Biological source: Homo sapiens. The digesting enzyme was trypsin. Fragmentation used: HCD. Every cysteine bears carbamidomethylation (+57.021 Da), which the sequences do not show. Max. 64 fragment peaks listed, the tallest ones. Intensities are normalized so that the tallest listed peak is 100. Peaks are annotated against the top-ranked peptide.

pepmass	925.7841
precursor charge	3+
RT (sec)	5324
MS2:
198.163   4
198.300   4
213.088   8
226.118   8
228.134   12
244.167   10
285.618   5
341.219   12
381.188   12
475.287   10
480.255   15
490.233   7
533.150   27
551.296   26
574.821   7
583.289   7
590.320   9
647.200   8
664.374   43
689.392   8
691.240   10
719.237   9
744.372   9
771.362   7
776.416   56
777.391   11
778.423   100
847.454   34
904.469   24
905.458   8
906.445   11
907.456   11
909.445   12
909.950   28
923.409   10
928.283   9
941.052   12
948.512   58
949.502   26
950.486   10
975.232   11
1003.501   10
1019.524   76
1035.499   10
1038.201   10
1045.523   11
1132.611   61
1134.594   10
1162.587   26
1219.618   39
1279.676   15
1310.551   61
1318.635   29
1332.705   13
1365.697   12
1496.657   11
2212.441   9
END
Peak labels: 475.287 y(4), 590.320 y(5), 689.392 y(6), 776.416 y(7), 847.454 y(8), 948.512 y(9), 1019.524 y(10), 1132.611 y(11), 1279.676 y(12), 381.188 b(3), 480.255 b(4), 551.296 b(5), 664.374 b(6), 778.423 b(7), 1035.499 b(9), 1310.551 b(11), 1496.657 b(12), 226.118 b(2)-H2O, 228.134 int LN, 533.150 int PCCD
Possible identities:
  [Carbamyl]-VTHVALNPCCDWFLATASVDQTVK [high]
Bonds covered: 16 of 23
From protein: DNA damage-binding protein 2 (DDB2, Q92466)
Protein positions: 245-268
Protein's organism: Homo sapiens
Measured neutral mass: 2774.330 Da
Order not shown by the fragments: V1-H3, P8-C9, C10-D11, Q21-K24